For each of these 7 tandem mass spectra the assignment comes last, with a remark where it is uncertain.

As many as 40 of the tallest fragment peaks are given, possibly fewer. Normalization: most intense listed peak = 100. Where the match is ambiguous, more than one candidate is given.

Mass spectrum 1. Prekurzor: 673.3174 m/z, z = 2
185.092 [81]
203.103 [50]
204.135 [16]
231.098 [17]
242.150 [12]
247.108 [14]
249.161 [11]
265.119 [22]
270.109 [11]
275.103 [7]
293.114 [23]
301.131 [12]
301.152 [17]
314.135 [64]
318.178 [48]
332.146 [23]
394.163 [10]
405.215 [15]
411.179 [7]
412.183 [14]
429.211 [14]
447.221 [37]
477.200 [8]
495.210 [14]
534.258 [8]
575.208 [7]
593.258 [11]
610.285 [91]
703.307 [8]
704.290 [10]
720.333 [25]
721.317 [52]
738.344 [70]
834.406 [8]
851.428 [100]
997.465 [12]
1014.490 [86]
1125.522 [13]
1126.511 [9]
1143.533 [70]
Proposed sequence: TTEYLQYENGK
Probability: 99%
Could also be: n/a
Mass error: +0.4 ppm | Cleavages seen: 8 of 10
Interpreted peaks:
b2-H2O	185.092
b2	203.103
y2	204.135
internal TE	231.098
internal LQ	242.150
internal EY-CO	265.119
internal EY-H2O	275.103
internal EY	293.114
y3-NH3	301.152
b3-H2O	314.135
y3	318.178
b3	332.146
internal TEY	394.163
internal YLQ	405.215
y4-H2O	429.211
y4	447.221
b4-H2O	477.200
b4	495.210
internal EYLQ	534.258
y5-NH3	593.258
y5	610.285
y6-H2O	720.333
y6-NH3	721.317
y6	738.344
y7-NH3	834.406
y7	851.428
y8-NH3	997.465
y8	1014.490
y9-H2O	1125.522
y9-NH3	1126.511
y9	1143.533

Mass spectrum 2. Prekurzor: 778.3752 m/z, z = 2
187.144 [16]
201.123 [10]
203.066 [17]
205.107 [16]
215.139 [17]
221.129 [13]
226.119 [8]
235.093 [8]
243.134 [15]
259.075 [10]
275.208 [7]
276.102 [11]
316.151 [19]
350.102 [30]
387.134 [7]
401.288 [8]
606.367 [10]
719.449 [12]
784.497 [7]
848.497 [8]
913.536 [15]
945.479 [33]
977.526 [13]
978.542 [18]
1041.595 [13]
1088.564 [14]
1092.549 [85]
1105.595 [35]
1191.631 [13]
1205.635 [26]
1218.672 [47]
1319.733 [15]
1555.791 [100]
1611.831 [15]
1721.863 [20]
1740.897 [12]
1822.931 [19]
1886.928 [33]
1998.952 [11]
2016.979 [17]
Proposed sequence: SDM[Oxidation]IFNDEWILR isolated at M+1
Probability: 60%
Could also be: n/a
Interpreted peaks:
b2	203.066
b3	350.102
y3	401.288
y7	945.479
y8	1092.549
y9	1205.635

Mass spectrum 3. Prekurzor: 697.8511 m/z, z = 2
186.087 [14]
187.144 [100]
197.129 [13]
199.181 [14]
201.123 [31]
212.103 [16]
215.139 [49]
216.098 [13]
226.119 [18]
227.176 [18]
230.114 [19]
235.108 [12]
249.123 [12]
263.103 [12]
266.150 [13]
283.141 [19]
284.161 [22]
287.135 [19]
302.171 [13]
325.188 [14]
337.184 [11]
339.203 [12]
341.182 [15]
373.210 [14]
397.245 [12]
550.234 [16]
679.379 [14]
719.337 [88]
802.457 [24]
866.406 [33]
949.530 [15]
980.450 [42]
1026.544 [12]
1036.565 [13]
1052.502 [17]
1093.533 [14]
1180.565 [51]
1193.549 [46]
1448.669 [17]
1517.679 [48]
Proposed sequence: TLSLNFPQEW[Dioxidation]K
Probability: 85%
Could also be: n/a
Mass error: -0.1 ppm | Cleavages seen: 5 of 10
Interpreted peaks:
a2	187.144
b2-H2O	197.129
internal LS	201.123
b2	215.139
internal PQ	226.119
b3-H2O	284.161
b3	302.171
b4-H2O	397.245
y5	719.337
y6	866.406
y7	980.450
y8	1093.533
y9	1180.565

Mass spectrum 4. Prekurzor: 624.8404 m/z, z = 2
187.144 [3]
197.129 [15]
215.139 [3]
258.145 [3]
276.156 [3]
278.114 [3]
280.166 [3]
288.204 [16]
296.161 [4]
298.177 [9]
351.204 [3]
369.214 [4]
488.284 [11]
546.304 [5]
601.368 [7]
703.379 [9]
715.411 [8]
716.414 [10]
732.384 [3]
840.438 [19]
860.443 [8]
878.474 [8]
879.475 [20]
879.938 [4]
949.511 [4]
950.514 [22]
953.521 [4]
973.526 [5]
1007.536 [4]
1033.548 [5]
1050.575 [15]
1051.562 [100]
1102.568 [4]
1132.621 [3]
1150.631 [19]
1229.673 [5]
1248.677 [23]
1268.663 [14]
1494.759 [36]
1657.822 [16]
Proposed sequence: [Formyl]-GLPLHWQLEK
Probability: 80%
Could also be: n/a
Interpreted peaks:
y2-H2O	258.145
y2	276.156
b3	296.161
b5	546.304
y5	703.379
b6	732.384
y6	840.438
b7	860.443
y7	953.521
b8	973.526
y8-NH3	1033.548
y8	1050.575
b9	1102.568
prec	1248.677

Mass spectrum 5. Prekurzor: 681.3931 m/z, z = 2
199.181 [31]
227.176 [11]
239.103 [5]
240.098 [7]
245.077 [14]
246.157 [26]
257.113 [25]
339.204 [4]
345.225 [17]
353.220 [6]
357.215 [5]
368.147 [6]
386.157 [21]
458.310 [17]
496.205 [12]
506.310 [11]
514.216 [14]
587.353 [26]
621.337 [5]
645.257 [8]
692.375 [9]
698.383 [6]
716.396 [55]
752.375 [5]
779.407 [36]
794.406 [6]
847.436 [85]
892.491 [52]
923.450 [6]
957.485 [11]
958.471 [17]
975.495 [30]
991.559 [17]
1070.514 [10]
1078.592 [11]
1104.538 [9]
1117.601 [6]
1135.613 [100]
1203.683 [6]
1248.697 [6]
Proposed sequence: IIGSVLSADIFAR
Probability: 99%
Could also be: n/a
Mass error: +0.1 ppm | Cleavages seen: 10 of 12
Interpreted peaks:
a2	199.181
b2	227.176
y2	246.157
b4-H2O	353.220
internal IGSV	357.215
y4	506.310
y5	621.337
y6	692.375
y7	779.407
y8	892.491
y9	991.559
y10	1078.592
y11-H2O	1117.601
y11	1135.613
y12	1248.697

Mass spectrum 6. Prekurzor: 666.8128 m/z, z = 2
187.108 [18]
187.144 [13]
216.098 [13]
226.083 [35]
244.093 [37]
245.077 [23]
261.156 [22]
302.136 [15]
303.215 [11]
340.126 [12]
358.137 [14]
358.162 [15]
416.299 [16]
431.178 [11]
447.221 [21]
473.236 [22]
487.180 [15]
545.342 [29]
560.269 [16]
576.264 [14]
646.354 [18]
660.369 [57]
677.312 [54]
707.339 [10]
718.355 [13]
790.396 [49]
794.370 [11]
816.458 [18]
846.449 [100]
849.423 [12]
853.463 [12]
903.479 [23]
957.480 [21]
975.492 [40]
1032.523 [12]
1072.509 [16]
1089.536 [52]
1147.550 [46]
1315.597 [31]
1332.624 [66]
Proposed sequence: [Formyl]-SQNEWDELRK
Probability: 85%
Could also be: n/a
Mass error: +0.3 ppm | Cleavages seen: 7 of 9
Interpreted peaks:
a2	216.098
b2-H2O	226.083
b2	244.093
internal DE	245.077
y2	303.215
b3-H2O	340.126
b3	358.137
internal DEL	358.162
y3	416.299
b4	487.180
y4	545.342
y5	660.369
y6	846.449
y7-H2O	957.480
y7	975.492
y8-NH3	1072.509
y8	1089.536
prec	1332.624

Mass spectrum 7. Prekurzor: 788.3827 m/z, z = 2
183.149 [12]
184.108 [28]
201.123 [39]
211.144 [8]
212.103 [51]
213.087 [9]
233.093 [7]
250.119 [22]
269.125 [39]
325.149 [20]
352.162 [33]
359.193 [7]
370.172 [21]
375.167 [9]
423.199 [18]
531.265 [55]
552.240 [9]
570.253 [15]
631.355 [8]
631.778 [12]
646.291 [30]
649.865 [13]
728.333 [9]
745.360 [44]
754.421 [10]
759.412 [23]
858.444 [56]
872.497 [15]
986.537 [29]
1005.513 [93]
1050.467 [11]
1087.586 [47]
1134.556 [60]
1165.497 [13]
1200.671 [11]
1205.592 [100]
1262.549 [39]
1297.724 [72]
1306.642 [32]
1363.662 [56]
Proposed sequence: TVIPDWNNNYPDK
Probability: 70%
Could also be: n/a
Interpreted peaks:
b2	201.123
y3	359.193
y10 2+	631.778
y8	1050.467
y9	1165.497
y10	1262.549

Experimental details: Organism: Saccharomyces cerevisiae. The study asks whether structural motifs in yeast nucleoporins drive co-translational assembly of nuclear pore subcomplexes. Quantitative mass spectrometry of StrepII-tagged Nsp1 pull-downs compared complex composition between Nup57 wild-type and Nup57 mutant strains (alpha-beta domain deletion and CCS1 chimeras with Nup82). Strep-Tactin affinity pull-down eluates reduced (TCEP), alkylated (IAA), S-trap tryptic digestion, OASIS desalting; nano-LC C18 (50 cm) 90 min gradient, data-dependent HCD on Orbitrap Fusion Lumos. The peptides come from proteins digested with trypsin. Instrument for these spectra: Orbitrap Fusion Lumos. Fragments with a clear isotope pattern were recalculated as singly charged ions.